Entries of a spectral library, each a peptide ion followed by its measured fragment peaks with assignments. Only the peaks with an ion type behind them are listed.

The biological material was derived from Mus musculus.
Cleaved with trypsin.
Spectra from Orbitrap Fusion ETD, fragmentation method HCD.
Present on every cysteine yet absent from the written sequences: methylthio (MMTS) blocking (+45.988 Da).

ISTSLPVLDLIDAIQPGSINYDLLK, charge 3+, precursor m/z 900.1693
pk 147.113 403 [y1+]
pk 155.082 243 [internal-PG]
pk 169.133 455 [internal-PV-CO]
pk 173.128 355 [a2+]
pk 197.128 594 [internal-PV]
pk 201.123 1056 [b2+]
pk 229.119 713 [internal-LD]
pk 242.114 305 [internal-PGS]
pk 242.150 403 [internal-IQ]
pk 260.197 329 [y2+]
pk 278.114 214 [internal-NY]
pk 284.161 530 [b3-H2O+]
pk 300.156 414 [internal-IDA]
pk 310.213 551 [internal-LPV]
pk 342.203 586 [internal-LDL]
pk 371.193 1487 [b4-H2O+]
pk 373.282 390 [y3+]
pk 389.204 829 [b4+]
pk 393.141 276 [internal-NYD]
pk 413.241 321 [internal-LIDA]
pk 425.240 2205 [internal-PVLD]
pk 457.232 266 [internal-DLID]
pk 469.242 242 [internal-PGSIN]
pk 474.293 558 [a5+]
pk 484.277 857 [b5-H2O+]
pk 488.308 530 [y4+]
pk 502.289 904 [b5+]
pk 506.225 319 [internal-INYD]
pk 538.324 1422 [internal-PVLDL]
pk 560.307 1631 [y10++]
pk 615.330 712 [y11-H2O++]
pk 632.303 445 [internal-PGSINY]
pk 680.398 283 [b7-H2O+]
pk 698.406 312 [b7+]
pk 765.420 1877 [y6+]
pk 878.497 587 [y7+]
pk 908.510 359 [b9-H2O+]
pk 926.519 695 [b9+]
pk 965.530 728 [y8+]
pk 1021.591 425 [b10-H2O+]
pk 1022.559 1458 [y9+]
pk 1039.602 484 [b10+]
pk 1101.590 464 [y10-H2O+]
pk 1102.587 552 [y10-NH3+]
pk 1119.605 10000 [y10+]
pk 1229.649 422 [y11-H2O+]
pk 1230.639 1880 [y11-NH3+]
pk 1247.663 617 [y11+]
pk 1267.713 294 [b12+]
pk 1320.737 263 [b13-H2O+]
pk 1338.745 218 [b13+]
pk 1360.742 312 [y12+]
pk 1546.810 390 [y14+]
How sure: 99%